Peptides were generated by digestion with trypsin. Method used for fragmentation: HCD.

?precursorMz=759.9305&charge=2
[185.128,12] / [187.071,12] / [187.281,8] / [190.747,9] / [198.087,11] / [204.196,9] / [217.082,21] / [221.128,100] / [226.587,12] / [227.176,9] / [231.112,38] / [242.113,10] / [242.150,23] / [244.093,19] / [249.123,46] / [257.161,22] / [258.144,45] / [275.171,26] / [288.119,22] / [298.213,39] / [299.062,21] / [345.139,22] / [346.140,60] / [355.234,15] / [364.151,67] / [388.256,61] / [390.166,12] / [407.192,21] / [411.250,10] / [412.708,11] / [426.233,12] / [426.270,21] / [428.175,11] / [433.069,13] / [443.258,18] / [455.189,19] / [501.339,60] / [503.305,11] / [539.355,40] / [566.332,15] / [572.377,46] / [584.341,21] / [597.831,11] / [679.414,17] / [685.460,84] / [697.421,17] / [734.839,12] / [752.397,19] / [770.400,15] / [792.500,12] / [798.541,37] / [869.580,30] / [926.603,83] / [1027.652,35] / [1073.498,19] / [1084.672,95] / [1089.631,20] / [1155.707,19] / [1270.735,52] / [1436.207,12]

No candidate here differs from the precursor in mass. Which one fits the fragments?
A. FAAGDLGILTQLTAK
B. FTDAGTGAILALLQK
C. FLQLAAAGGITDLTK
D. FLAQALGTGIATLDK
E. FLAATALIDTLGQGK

B. How many b and y ions match? 0 for A, 14 for B, 0 for C, 0 for D and 0 for E.

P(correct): 0.99
Peak identities: int(AI) (185.128), int(DA) (187.071), int(TD) (217.082), a2 (221.128), int(IL) (227.176), b2-18 (231.112), int(LQ) (242.150), int(DAG) (244.093), b2 (249.123), y2-18 (257.161), y2-17 (258.144), y2 (275.171), int(TDA) (288.119), int(AIL) (298.213), int(TDAG) (345.139), b3-18 (346.140), int(LLQ) (355.234), b3 (364.151), y3 (388.256), int(ALLQ) (426.270), y4 (501.339), y5 (572.377), y6 (685.460), y7 (798.541), y8 (869.580), y9 (926.603), y10 (1027.652), y11 (1084.672), y12 (1155.707), y13 (1270.735)